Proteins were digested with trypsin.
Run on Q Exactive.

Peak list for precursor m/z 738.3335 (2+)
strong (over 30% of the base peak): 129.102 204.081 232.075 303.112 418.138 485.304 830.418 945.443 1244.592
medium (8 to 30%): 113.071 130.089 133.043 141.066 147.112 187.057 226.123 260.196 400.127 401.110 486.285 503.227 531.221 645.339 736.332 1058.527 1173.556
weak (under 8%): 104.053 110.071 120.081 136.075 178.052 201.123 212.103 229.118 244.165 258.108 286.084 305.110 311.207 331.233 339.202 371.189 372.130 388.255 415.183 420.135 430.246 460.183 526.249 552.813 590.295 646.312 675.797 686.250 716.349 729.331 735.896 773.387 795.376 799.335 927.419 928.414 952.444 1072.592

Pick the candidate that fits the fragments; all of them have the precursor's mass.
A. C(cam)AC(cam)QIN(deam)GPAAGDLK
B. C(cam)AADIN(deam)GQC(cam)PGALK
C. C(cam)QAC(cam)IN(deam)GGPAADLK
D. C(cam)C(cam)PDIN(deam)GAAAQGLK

It's B: C(cam)AADIN(deam)GQC(cam)PGALK.

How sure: secure
What each peak is:
y1-H2O 129.10
a1 133.04
y1 147.11
DI-CO internal 201.12
a2 204.08
DI internal 229.12
b2 232.08
AAD internal 258.11
y2 260.20
b3 303.11
y3 331.23
PGAL internal 339.20
AADI internal 371.19
y4 388.26
b4-H2O 400.13
ADIN(deam) internal 415.18
b4 418.14
y5 485.30
a5 503.23
b5 531.22
y6 645.34
b7-NH3 686.25
prec-H2O++ 729.33
y8 830.42
y9-NH3 928.41
y9 945.44
y10 1058.53
y11 1173.56
y12 1244.59